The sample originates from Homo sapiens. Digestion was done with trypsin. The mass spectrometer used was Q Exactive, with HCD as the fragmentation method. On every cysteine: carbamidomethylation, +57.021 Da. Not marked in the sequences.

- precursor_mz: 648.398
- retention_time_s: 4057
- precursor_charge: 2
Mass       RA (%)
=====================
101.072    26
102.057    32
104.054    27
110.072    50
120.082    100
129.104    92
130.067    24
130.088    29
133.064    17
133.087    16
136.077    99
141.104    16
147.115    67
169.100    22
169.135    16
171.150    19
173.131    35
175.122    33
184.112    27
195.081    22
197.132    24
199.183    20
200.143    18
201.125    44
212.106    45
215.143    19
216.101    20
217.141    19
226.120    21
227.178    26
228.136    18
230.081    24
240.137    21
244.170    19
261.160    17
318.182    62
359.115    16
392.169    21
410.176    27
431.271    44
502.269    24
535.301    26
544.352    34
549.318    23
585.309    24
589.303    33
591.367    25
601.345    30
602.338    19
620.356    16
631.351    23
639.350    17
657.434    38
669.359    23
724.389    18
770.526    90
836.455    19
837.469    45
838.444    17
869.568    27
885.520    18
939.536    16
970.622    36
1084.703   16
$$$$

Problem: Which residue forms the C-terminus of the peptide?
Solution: K = lysine.

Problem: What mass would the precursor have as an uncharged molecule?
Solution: Multiplying (m/z − 1.00728) by 2 gives a neutral mass of 1294.781 Da.

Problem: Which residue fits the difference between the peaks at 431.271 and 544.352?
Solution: They sit 113.081 apart, and that matches leucine or isoleucine (L/I) (residue mass 113.084).

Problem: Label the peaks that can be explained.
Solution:
129.104	y_1-H2O
770.526	y_7
147.115	y_1
318.182	y_3
212.106	b_2
431.271	y_4
657.434	y_6
970.622	y_9
544.352	y_5
130.088	y_1-NH3
869.568	y_8
184.112	a_2
410.176	b_4-NH3
591.367	y_11++
195.081	b_2-NH3
639.350	b_6
261.160	y_2
1084.703	y_10

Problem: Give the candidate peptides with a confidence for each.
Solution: NPNTVIILIGNK, probability 99%

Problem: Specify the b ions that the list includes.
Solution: b2 and b6.